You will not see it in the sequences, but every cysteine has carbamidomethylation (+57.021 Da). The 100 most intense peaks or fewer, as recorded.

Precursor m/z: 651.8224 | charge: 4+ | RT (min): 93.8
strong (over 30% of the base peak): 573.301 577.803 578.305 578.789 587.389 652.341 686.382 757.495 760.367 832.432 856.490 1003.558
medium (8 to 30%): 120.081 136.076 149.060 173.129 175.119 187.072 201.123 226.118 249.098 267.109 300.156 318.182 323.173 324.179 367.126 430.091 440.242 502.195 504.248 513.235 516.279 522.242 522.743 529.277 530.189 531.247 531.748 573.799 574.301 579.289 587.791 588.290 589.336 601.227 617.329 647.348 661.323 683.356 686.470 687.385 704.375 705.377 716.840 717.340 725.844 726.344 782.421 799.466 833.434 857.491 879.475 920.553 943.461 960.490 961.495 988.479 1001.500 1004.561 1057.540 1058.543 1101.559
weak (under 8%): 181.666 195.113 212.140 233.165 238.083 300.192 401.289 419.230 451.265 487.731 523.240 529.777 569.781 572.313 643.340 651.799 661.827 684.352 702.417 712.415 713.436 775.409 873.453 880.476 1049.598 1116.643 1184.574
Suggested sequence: EHPM[Oxidation]HVGGLSLFEPPQGAGPEFVR
Posterior probability: 99%
Competing matches: -
PTMs: oxidation on M4
Calculated mass: 2603.2591 Da
Precursor error: +0.5 ppm
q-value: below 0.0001
Source protein: Probable diacyglycerol O-acyltransferase tgs2 (tgs2, P9WKC7)
Species: Mycobacterium tuberculosis
Observed mass: 2603.260 Da
Residues whose order the peaks leave open: E1-H2, P3-L9, P20-V23
Peak annotations:
y1 175.119
y5 647.348
y6 704.375
y7 775.409
y8 832.432
y9 960.490
y10 1057.540
y10++ 529.277
y11++ 577.803
b2 267.109
b9++ 487.731
b10++ 531.247
b11++ 587.791
b12++ 661.323
b13++ 725.844
y9-NH3 943.461
b2-H2O 249.098
b10-H2O++ 522.242
b11-H2O++ 578.789
b13-H2O++ 716.840
internal-AGP 226.118
internal-PPQ 323.173
imm(F) 120.081
b10-H2O++ isotope 522.743
b10-H2O++ 2nd isotope 523.240
y10++ isotope 529.777
b10++ isotope 531.748
y11++ isotope 578.305
b11-H2O++ isotope 579.289
b11++ isotope 588.290
b12++ isotope 661.827
y6 isotope 705.377
b13-H2O++ isotope 717.340
b13++ isotope 726.344
y8 isotope 833.434
y9 isotope 961.495
y10 isotope 1058.543
Further peaks fit a co-eluting peptide: GEIFGLLGPSGAGK [z=2] - b2 187.072, b3 300.156, b5 504.248, y6 516.279, y7 573.301, b6 617.329, y8 686.382, y9 799.466, y10 856.490, y11 1003.558, y12 1116.643

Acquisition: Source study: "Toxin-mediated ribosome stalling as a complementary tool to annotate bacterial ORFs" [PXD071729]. Sample: Mycobacterium tuberculosis H37Rv. Digestion was done with trypsin. Tandem mass spectra were obtained on Orbitrap Eclipse.